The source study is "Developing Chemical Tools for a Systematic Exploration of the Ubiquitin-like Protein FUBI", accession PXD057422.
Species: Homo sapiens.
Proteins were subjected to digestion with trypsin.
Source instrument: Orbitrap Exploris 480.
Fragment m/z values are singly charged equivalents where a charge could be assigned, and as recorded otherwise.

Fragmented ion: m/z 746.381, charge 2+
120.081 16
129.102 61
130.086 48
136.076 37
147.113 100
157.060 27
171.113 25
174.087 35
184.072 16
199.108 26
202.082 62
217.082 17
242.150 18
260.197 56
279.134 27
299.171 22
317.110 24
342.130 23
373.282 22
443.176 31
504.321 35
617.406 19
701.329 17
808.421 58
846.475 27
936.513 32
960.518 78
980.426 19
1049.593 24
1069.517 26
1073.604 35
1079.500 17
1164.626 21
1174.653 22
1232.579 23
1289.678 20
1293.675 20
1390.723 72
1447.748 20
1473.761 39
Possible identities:
#1 TPEDLKANAEYIK	probable
Elemental formula: C66H106N16O23 | Calculated monoisotopic mass: 1490.7617 Da | Intensity explained: 52% | Measured neutral mass: 1490.747 Da | Specificity: one end was not made by the enzyme | Stretches of unproven order: A7-E10
Fragment assignments:
y1-H2O: 129.102
y1-NH3: 130.086
imm(Y): 136.076
y1: 147.113
a2: 171.113
b2: 199.108
y2: 260.197
internal-PED: 342.130
b4: 443.176
y7: 808.421
y8: 936.513
y9: 1049.593
b10: 1069.517
y10: 1164.626
b11: 1232.579
y11: 1293.675
y12: 1390.723